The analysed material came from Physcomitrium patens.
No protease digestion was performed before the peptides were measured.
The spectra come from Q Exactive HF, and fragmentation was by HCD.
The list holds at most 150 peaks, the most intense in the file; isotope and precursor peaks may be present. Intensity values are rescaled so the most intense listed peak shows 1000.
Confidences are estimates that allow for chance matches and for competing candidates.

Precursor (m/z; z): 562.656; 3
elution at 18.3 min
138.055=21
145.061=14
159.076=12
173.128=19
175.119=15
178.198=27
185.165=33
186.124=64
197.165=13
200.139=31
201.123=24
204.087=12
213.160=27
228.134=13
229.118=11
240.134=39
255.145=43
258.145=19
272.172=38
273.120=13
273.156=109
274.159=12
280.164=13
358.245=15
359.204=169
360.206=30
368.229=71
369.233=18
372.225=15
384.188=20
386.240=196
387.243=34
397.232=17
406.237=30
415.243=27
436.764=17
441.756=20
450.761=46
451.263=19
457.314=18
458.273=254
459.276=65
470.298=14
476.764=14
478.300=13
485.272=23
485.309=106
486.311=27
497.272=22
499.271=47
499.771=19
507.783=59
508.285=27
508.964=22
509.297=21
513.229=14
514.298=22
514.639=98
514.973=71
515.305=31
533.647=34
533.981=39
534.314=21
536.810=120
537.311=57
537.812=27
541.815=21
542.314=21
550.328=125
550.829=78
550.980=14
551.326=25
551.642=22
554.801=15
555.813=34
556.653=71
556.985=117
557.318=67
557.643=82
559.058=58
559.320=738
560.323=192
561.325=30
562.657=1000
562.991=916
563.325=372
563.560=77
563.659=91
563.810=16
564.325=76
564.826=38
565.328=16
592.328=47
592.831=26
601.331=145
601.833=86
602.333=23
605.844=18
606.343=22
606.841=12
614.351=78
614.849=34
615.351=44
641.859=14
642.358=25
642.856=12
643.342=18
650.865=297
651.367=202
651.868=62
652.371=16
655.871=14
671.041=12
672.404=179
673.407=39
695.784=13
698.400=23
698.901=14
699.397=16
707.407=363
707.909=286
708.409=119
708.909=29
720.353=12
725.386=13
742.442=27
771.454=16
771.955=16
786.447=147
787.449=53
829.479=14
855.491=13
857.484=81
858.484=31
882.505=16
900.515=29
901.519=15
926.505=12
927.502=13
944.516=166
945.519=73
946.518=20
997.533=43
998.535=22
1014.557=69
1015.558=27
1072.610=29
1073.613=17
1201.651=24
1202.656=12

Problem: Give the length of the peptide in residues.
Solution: Length: 16 residues.

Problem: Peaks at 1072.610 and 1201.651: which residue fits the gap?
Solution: With a residue mass of 129.043, glutamate (E) matches the gap of 129.041.

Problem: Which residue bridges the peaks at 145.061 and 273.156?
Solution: Here the gap is 128.095, a match for lysine (K) with its residue mass of 128.095.

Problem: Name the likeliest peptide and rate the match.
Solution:
1) SGKLVEKSANITVSPR (0.99)

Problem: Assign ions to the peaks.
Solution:
* 562.657 = precursor+++
* 562.991 = precursor+++ isotope
* 559.320 = y5
* 563.325 = precursor+++ 2nd isotope
* 707.407 = y13++
* 650.865 = y12++
* 707.909 = y13++ isotope
* 458.273 = y4
* 651.367 = y12++ isotope
* 386.240 = b4
* 560.323 = y5 isotope
* 672.404 = y6
* 359.204 = y3
* 944.516 = y9
* 786.447 = y7
* 601.331 = y11++
* 536.810 = y10++
* 708.409 = y13++ 2nd isotope
* 556.985 = precursor-NH3+++
* 273.156 = b3
* 485.309 = b5
* 514.639 = y14+++
* 563.659 = precursor+++ 3rd isotope
* 601.833 = y11++ isotope
* 857.484 = y8
* 614.351 = b6
* 945.519 = y9 isotope
* 368.229 = b4-H2O
* 556.653 = precursor-H2O+++
* 514.973 = y14+++ isotope
* 1014.557 = b10
* 557.318 = precursor-NH3+++ isotope
* 459.276 = y4 isotope
* 186.124 = int. GK
* 651.868 = y12++ 2nd isotope
* 507.783 = b10++
* 537.311 = y10++ isotope
* 787.449 = y7 isotope
* 499.271 = b10-NH3++
* 592.328 = y11-H2O++
* 450.761 = b9++
* 615.351 = b6 isotope
* 255.145 = b3-H2O
* 997.533 = b10-NH3
* 240.134 = int. EK-H2O
* 673.407 = y6 isotope
* 533.981 = y15+++ isotope
* 272.172 = y2
* 533.647 = y15+++
* 387.243 = b4 isotope
* 555.813 = b11-NH3++
* 185.165 = int. LV-CO
* 858.484 = y8 isotope
* 515.305 = y14+++ 2nd isotope
* 200.139 = int. NI-CO
* 406.237 = b8-H2O++
* 360.206 = y3 isotope
* 561.325 = y5 2nd isotope
* 708.909 = y13++ 3rd isotope
* 1072.610 = y10
* 900.515 = b9
* 742.442 = b7
* 537.812 = y10++ 2nd isotope
* 415.243 = b8++
* 213.160 = int. LV
* 486.311 = b5 isotope
* 1015.558 = b10 isotope
* 508.285 = b10++ isotope
* 592.831 = y11-H2O++ isotope
* 642.358 = y12-NH3++
* 1201.651 = y11
* 201.123 = int. TV
* 602.333 = y11++ 2nd isotope
* 698.400 = y13-H2O++
* 606.343 = b12-H2O++ isotope
* 998.535 = b10-NH3 isotope
* 534.314 = y15+++ 2nd isotope
* 946.518 = y9 2nd isotope
* 441.756 = b9-H2O++
* 499.771 = b10-NH3++ isotope
* 258.145 = int. EK
* 451.263 = b9++ isotope
* 173.128 = int. TV-CO
* 369.233 = b4-H2O isotope
* 605.844 = b12-H2O++
* 457.314 = a5
* 1073.613 = y10 isotope
* 699.397 = y13-H2O++ 2nd isotope
* 771.955 = y14++ isotope
* 771.454 = y14++
* 882.505 = b9-H2O
* 652.371 = y12++ 3rd isotope
* 901.519 = b9 isotope
* 175.119 = y1
* 358.245 = a4
* 698.901 = y13-H2O++ isotope
* 829.479 = b8
* 145.061 = b2
* 641.859 = y12-H2O++
* 655.871 = b13-NH3++
* 470.298 = int. KLVE
* 280.164 = y5++
* 228.134 = int. NI
* 927.502 = y9-H2O isotope
* 273.120 = int. SAN
* 274.159 = b3 isotope
* 606.841 = b12-H2O++ 2nd isotope
* 642.856 = y12-NH3++ isotope
* 1202.656 = y11 isotope
* 159.076 = int. SA
* 926.505 = y9-H2O
* 229.118 = int. VE